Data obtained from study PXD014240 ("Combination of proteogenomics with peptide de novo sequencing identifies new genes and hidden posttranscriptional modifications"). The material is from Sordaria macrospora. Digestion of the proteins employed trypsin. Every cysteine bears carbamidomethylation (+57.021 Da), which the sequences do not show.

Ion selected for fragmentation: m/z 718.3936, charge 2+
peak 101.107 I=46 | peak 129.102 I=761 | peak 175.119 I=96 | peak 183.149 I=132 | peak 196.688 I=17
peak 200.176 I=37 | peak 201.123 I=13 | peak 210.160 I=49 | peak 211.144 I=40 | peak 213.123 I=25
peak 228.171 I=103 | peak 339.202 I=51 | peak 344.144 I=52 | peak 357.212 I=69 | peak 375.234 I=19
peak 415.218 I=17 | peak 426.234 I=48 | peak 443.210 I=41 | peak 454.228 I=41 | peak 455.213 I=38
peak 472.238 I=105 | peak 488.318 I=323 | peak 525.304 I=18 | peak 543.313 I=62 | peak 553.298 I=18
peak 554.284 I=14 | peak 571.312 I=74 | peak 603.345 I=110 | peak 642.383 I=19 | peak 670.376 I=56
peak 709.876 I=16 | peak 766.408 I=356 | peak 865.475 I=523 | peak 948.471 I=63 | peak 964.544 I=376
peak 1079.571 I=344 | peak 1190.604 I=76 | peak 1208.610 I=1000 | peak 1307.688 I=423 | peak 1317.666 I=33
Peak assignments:
mz,ion
175.119,y1
375.234,y3
488.318,y4
603.345,y5
766.408,y6
865.475,y7
964.544,y8
1079.571,y9
1208.610,y10
1307.688,y11
228.171,b2
357.212,b3
472.238,b4
571.312,b5
670.376,b6
948.471,b8
1190.604,y10-18
210.160,b2-18
211.144,b2-17
339.202,b3-18
454.228,b4-18
455.213,b4-17
553.298,b5-18
554.284,b5-17
101.107,a1
200.176,a2
543.313,a5
642.383,a6
709.876,precursor-17^2
201.123,internal-LS
344.144,internal-VED
443.210,internal-VEDV
Likeliest peptide: KVEDVVYDLSLR
Confidence: 0.99
Elemental formula: C64H106N16O21 | Intensity explained: 82% | Bond coverage: 10 of 11 | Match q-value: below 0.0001 | Source protein: Translin (SMACR_06546, A0A8S8ZUJ5) | Observed mass: 1434.773 Da